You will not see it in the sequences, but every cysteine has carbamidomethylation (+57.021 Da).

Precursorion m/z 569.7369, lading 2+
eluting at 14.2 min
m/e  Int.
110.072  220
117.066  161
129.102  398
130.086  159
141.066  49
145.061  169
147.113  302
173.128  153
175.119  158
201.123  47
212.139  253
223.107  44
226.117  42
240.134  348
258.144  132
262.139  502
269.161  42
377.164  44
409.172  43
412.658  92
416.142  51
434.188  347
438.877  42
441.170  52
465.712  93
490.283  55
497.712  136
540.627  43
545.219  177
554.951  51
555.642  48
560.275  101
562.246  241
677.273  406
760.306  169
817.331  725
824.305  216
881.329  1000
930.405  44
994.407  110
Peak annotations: 147.113 [y1 +K]; 262.139 [y2 +D]; 377.164 [y3 +D]; 434.188 [y4 +G]; 562.246 [y5 +Q]; 677.273 [y6 +D]; 824.305 [y7 +M[+15.9949]]; 412.658 [y7^2]; 881.329 [y8 +G]; 441.170 [y8^2]; 994.407 [y9 +L]; 497.712 [y9^2]; 145.061 [b2 +GS]; 258.144 [b3 +L]; 129.102 [y1-H2O]; 130.086 [y1-NH3]; 545.219 [y5-NH3]; 760.306 [y7-CH4SO]; 817.331 [y8-CH4SO]; 409.172 [y8-CH4SO^2]; 465.712 [y9-CH4SO^2]; 240.134 [b3-H2O]; 117.066 [a2]; 173.128 [internal SL-CO]; 201.123 [internal SL]; 416.142 [internal DQGD]
Possible peptides:
  GSLGM[+15.9949]DQGDDK (99%)
Modifications: oxidation on M5 | Elemental formula: C43H71N13O21S | Explained intensity: 84% | Bond coverage: 9 of 10 | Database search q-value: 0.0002 | Protein match: Signal-induced proliferation-associated 1-like protein 1 (Sipa1l1, Q8C0T5) | Protein positions: 396-406 | Taxon: Mus musculus | Observed mass: 1137.459 Da | Residues the ladder does not order: G1-S2

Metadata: The sample analysed here came from Mus musculus. The sample: material: brain lysate; extract: RNA pulldown eluate (biotin elution). Enzyme: trypsin. The mass spectrometer was Q Exactive HF.